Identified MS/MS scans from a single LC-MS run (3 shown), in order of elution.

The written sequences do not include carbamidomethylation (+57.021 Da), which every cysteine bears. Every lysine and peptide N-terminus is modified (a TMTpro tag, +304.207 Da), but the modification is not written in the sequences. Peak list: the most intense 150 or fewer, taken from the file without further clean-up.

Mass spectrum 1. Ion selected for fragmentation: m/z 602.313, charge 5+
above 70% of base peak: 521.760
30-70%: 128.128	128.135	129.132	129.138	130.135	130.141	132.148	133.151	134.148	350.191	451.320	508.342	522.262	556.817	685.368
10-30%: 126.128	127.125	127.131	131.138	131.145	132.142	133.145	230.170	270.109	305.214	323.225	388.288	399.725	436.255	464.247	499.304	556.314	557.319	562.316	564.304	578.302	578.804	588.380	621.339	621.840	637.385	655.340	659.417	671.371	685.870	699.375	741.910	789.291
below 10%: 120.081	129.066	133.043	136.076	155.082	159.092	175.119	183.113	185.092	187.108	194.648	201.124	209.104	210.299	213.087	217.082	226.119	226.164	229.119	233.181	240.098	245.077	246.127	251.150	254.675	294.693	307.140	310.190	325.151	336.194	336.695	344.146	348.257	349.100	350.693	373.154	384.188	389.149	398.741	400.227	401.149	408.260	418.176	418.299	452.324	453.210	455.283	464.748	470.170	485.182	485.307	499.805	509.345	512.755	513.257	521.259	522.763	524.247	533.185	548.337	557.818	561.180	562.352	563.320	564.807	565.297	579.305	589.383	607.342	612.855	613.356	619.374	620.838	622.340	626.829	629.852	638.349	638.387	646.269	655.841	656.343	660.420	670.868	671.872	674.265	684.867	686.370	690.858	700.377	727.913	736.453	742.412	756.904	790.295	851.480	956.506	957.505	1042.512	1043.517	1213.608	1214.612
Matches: {"MEKDEQIPDGMCIDVEGK via the M+1 peak": "99%"}
Elemental formula: C109[13C]21H215N25[15N]6O42S3; Bonds covered: 12 of 17; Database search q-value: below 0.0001; Neutral mass: 3006.529 Da (M+1 peak)
Assigned peaks:
  126.128 reporter
  127.125 reporter
  127.131 reporter
  128.128 reporter
  128.135 reporter
  129.132 reporter
  129.138 reporter
  130.135 reporter
  130.141 reporter
  131.138 reporter
  131.145 reporter
  132.142 reporter
  132.148 reporter
  133.043 imm. C(cam)
  133.145 reporter
  133.151 reporter
  134.148 reporter
  226.164 y1^2
  254.675 y2^2
  270.109 internal PDG
  305.214 intact tag
  310.190 y3-18^2
  344.146 internal DVE
  349.100 internal GMC
  389.149 internal CID
  401.149 internal PDGM
  408.260 a1
  436.255 b1
  451.320 y1
  452.324 y1 13C
  499.304 b3^2
  499.805 b3^2 13C
  508.342 y2
  509.345 y2 13C
  556.817 b4^2
  557.319 b4^2 13C
  557.818 b4^2 13C2
  561.180 internal PDGMC
  565.297 b2
  619.374 y3-18
  621.339 b5^2
  621.840 b5^2 13C
  622.340 b5^2 13C2
  637.385 y3
  638.387 y3 13C
  674.265 internal PDGMCI
  685.368 b6^2
  685.870 b6^2 13C
  686.370 b6^2 13C2
  736.453 y4
  741.910 b7^2
  742.412 b7^2 13C
  851.480 y5

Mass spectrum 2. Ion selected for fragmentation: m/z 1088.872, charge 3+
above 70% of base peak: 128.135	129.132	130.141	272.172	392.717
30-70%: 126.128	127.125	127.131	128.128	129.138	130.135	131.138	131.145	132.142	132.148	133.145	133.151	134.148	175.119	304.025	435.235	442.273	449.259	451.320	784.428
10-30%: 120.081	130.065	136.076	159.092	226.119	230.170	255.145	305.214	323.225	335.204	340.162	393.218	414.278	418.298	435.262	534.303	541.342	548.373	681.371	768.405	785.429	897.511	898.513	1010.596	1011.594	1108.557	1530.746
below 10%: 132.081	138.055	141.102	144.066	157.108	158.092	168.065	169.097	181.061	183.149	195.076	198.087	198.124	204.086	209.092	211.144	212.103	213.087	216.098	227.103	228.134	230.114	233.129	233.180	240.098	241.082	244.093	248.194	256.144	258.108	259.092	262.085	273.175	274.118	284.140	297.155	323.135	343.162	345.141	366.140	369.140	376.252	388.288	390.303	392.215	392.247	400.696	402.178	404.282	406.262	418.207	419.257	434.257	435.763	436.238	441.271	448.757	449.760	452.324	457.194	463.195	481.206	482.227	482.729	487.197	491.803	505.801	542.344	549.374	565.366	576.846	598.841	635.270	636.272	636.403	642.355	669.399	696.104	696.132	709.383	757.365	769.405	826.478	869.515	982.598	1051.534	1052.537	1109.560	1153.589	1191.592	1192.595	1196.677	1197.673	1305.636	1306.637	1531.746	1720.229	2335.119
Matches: {"HVQDIIWSQEEPQNM[Oxidation]GPWSFVYPR via the M+1 peak": "98%"}
Elemental formula: C143[13C]7H216N36[15N]2O42S; Bonds covered: 16 of 23; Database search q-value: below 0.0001; Neutral mass: 3263.594 Da (M+1 peak)
Assigned peaks:
  120.081 imm. F
  126.128 reporter
  127.125 reporter
  127.131 reporter
  128.128 reporter
  128.135 reporter
  129.132 reporter
  129.138 reporter
  130.135 reporter
  130.141 reporter
  131.138 reporter
  131.145 reporter
  132.142 reporter
  132.148 reporter
  133.145 reporter
  133.151 reporter
  134.148 reporter
  136.076 imm. Y
  157.108 y1-18
  158.092 y1-17
  159.092 imm. W
  175.119 y1
  198.087 internal SQ-18
  198.124 internal PQ-28
  209.092 internal EP-18
  216.098 internal SQ
  226.119 internal PQ
  227.103 internal EP
  228.134 internal VQ
  230.114 internal QE-28
  240.098 internal QE-18
  241.082 internal EE-18
  244.093 internal QD
  255.145 y2-17
  256.144 internal PW-28
  258.108 internal QE
  259.092 internal EE
  262.085 internal NM[Oxidation]
  272.172 y2
  273.175 y2 13C
  274.118 internal WS
  284.140 internal PW
  305.214 intact tag
  335.204 b3^2
  340.162 internal PQN
  343.162 internal VQD
  345.141 internal SQE
  392.717 b4^2
  393.218 b4^2 13C
  402.178 internal WSQ
  414.278 a1
  418.207 y3-17
  435.235 y3
  436.238 y3 13C
  442.273 b1
  449.259 b5^2
  449.760 b5^2 13C
  487.197 internal PQNM[Oxidation]
  505.801 b6^2
  534.303 y4
  541.342 b2
  542.344 b2 13C
  598.841 b7^2
  642.355 b8^2
  669.399 b3
  681.371 y5
  768.405 y6
  769.405 y6 13C
  784.428 b4
  785.429 b4 13C
  869.515 a5
  897.511 b5
  898.513 b5 13C
  982.598 a6
  1010.596 b6
  1011.594 b6 13C
  1051.534 y8
  1052.537 y8 13C
  1108.557 y9
  1109.560 y9 13C
  1191.592 y10-64
  1192.595 y10-64 13C
  1196.677 b7
  1197.673 b7 13C
  1305.636 y11-64
  1306.637 y11-64 13C
  1530.746 y13-64
  1531.746 y13-64 13C

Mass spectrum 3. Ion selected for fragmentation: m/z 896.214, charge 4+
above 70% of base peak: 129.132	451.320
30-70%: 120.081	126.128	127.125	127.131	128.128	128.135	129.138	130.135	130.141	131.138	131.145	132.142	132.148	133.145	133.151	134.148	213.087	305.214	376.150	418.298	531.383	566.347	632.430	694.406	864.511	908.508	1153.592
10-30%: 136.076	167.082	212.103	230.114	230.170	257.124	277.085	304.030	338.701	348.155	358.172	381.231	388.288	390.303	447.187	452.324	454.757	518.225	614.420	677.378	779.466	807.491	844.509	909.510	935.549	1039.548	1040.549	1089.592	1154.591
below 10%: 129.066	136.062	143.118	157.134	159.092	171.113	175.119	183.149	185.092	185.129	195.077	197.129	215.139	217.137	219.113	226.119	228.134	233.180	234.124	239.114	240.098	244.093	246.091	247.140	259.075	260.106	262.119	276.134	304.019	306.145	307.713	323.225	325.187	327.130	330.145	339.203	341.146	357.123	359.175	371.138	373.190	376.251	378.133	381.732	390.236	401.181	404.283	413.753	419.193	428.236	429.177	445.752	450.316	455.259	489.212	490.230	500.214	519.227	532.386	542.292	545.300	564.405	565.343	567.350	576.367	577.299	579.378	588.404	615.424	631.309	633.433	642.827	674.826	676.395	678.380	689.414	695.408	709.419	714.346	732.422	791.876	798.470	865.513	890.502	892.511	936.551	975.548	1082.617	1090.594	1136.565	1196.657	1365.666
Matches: {"LLTM[Oxidation]EMNPDYAAITQQMLNFAGLQDK via the M+1 peak": "95%"}
Elemental formula: C145[13C]14H256N34[15N]4O48S3; Bonds covered: 16 of 25; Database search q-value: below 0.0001; Neutral mass: 3580.827 Da (M+1 peak)
Assigned peaks:
  120.081 imm. F
  126.128 reporter
  127.125 reporter
  127.131 reporter
  128.128 reporter
  128.135 reporter
  129.066 internal AG
  129.132 reporter
  129.138 reporter
  130.135 reporter
  130.141 reporter
  131.138 reporter
  131.145 reporter
  132.142 reporter
  132.148 reporter
  133.145 reporter
  133.151 reporter
  134.148 reporter
  136.076 imm. Y
  143.118 internal GL-28
  157.134 internal AI-28
  171.113 internal GL
  185.092 internal PD-28
  185.129 internal AI
  197.129 internal LT-18
  212.103 internal NP
  213.087 internal PD
  215.139 internal LT
  219.113 internal FA
  228.134 internal LN
  230.114 internal TQ
  234.124 internal NF-28
  244.093 internal QD
  246.091 internal MN
  257.124 internal QQ
  259.075 internal M[Oxidation]E-18
  260.106 internal QM
  262.119 internal NF
  276.134 internal FAG
  277.085 internal M[Oxidation]E
  305.214 intact tag
  306.145 internal YAA
  327.130 internal NPD
  338.701 y3-18^2
  339.203 y3-18^2 13C
  358.172 internal TQQ
  359.175 internal MLN
  373.190 internal QML
  376.150 internal PDY
  378.133 internal TM[Oxidation]E
  390.303 a1
  418.298 b1
  447.187 internal PDYA
  451.320 y1
  452.324 y1 13C
  489.212 internal TQQM
  518.225 internal PDYAA
  519.227 internal PDYAA 13C
  531.383 b2
  532.386 b2 13C
  566.347 y2
  567.350 y2 13C
  614.420 b3-18
  615.424 b3-18 13C
  631.309 internal PDYAAI
  632.430 b3
  633.433 b3 13C
  676.395 y3-18
  677.378 y3-17
  678.380 y3-17 13C
  694.406 y3
  695.408 y3 13C
  779.466 b4
  807.491 y4
  844.509 b5-64
  864.511 y5
  865.513 y5 13C
  890.502 b5-18
  908.508 b5
  909.510 b5 13C
  935.549 y6
  936.551 y6 13C
  975.548 b6-64
  1039.548 b6
  1040.549 b6 13C
  1082.617 y7
  1089.592 b7-64
  1090.594 b7-64 13C
  1136.565 b7-17
  1153.592 b7
  1154.591 b7 13C
  1196.657 y8
  1365.666 b9

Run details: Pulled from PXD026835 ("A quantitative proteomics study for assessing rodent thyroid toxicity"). Organism(s): Rattus norvegicus. Sample conditions: strain: Wistar (RjHan:WI), male; material: liver; fraction: 2. enzyme=trypsin. For these measurements the instrument was Q Exactive HF and fragmentation was done by HCD.